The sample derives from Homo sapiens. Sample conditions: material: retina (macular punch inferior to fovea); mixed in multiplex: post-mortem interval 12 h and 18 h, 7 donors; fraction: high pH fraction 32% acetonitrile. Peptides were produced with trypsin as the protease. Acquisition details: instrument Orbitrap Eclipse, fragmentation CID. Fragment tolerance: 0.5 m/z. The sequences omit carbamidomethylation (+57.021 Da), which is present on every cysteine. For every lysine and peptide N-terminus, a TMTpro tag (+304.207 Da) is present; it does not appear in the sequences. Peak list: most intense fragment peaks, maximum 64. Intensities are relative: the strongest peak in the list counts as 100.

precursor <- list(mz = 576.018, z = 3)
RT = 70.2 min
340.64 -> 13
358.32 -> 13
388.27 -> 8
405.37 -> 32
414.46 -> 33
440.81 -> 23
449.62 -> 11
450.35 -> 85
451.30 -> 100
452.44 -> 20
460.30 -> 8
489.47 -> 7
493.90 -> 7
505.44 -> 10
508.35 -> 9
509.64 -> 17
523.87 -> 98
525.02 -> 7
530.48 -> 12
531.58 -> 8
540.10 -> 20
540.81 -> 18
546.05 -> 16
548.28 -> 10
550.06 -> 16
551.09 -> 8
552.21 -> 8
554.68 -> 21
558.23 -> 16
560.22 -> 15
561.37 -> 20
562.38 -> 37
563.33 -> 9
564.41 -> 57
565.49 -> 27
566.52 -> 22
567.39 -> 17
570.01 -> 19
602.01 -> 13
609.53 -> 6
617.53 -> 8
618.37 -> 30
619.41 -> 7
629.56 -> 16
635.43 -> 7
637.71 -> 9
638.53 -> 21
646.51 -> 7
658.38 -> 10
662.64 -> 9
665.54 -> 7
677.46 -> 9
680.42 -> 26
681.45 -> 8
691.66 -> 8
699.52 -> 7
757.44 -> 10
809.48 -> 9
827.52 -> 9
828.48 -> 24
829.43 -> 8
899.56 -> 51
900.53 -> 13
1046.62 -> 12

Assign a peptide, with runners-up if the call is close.
EALPLAFTQK (prob. 99%)

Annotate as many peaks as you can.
{"414.46": "y4^2 or b5^2", "451.30": "y1", "452.44": "y1 M+1", "523.87": "b7^2", "561.37": "y2-H2O", "562.38": "y2-NH3", "563.33": "y2-NH3 M+1", "570.01": "prec-H2O^3", "618.37": "b3", "619.41": "b3 M+1", "680.42": "y3", "681.45": "y3 M+1", "809.48": "y4-H2O", "827.52": "y4", "828.48": "b5", "829.43": "b5 M+1", "899.56": "b6", "900.53": "b6 M+1", "1046.62": "b7"}

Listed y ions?
y1, y3 and y4.

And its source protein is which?
Immunoglobulin alpha-2 heavy chain (P0DOX2), residues 420 to 429; the same sequence is also encoded elsewhere (other genes: 2).